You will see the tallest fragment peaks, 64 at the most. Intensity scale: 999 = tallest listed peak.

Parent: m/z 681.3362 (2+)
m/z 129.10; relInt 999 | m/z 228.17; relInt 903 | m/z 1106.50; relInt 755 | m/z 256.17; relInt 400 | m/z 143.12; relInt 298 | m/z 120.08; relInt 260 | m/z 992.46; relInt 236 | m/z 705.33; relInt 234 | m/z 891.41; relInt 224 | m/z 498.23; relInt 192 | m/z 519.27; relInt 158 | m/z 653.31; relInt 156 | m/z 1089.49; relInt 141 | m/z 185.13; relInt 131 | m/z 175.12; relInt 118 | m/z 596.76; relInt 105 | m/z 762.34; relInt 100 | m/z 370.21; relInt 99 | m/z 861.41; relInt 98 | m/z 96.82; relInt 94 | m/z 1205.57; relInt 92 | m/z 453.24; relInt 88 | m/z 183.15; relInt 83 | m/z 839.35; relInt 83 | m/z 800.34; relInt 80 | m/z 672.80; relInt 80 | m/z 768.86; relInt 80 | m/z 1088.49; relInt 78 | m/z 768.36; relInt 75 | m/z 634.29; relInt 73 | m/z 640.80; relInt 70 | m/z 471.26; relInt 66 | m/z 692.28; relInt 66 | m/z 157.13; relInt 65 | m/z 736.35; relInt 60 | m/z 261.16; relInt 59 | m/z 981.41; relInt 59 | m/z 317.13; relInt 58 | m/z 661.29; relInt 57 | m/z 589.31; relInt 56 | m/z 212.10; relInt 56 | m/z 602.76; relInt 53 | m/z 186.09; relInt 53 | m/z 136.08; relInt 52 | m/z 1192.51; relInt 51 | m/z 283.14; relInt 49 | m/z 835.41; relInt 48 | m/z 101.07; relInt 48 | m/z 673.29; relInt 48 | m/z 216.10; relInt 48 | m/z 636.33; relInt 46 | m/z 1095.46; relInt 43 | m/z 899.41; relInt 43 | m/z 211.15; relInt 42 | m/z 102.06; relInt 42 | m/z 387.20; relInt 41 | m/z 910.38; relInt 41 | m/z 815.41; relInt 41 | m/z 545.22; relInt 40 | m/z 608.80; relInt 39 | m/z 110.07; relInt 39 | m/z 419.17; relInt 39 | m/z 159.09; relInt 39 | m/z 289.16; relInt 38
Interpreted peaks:
  175.12 y1 +R
  289.16 y2 +N
  519.27 y4 +MV
  634.29 y5 +D
  705.33 y6 +A
  891.41 y7 +W
  992.46 y8 +T
  1106.50 y9 +N
  1205.57 y10 +V
  256.17 b2 +[+57.0215]-VV
  370.21 b3 +N
  471.26 b4 +T
  1088.49 y9-H2O
  1089.49 y9-NH3
  453.24 b4-H2O
  129.10 a1
  228.17 a2
  216.10 int. NT
  159.09 imm W
Best candidate: [+57.0215]-VVNTWADMVNR (tentative)
Measured neutral mass: 1360.658 Da

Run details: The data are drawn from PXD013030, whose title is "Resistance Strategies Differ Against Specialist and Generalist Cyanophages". Sample conditions: organism: Synechococcus; treatment: uninfected. Proteolytic enzyme: trypsin. Setup: Q Exactive, HCD.